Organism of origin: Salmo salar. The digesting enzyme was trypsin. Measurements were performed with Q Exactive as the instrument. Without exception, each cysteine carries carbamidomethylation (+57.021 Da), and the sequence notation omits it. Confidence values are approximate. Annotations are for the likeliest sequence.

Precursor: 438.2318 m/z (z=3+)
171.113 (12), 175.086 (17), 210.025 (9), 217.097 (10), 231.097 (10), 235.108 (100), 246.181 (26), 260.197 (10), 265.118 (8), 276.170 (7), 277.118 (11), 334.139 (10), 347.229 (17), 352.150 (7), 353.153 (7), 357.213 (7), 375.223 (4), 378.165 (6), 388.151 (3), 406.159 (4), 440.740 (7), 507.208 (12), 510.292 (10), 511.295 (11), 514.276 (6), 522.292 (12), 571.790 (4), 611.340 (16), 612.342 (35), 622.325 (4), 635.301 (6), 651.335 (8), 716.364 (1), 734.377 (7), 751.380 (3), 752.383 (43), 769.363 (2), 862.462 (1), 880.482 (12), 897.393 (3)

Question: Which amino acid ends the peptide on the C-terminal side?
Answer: The residue is lysine (K).

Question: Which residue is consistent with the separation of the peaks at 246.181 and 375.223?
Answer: Spacing 129.042 -> glutamate (E), residue mass 129.043.

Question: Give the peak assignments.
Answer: 171.113 [b2] | 246.181 [y2] | 357.213 [y3-H2O] | 375.223 [y3] | 378.165 [int TEF] | 388.151 [int EFE-H2O] | 406.159 [int EFE] | 440.740 [y7^2] | 507.208 [int TEFE] | 514.276 [y8^2] | 522.292 [y4] | 571.790 [y9^2] | 651.335 [y5] | 734.377 [y6-H2O] | 752.383 [y6] | 862.462 [y7-H2O] | 880.482 [y7]

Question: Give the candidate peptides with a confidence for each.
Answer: AVDFKTEFEVK, probability 0.99

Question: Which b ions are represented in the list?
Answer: b2.

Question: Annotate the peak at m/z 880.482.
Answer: The peak at m/z 880.482 belongs to y7, i.e. the last 7 residues (KTEFEVK), charge 1+.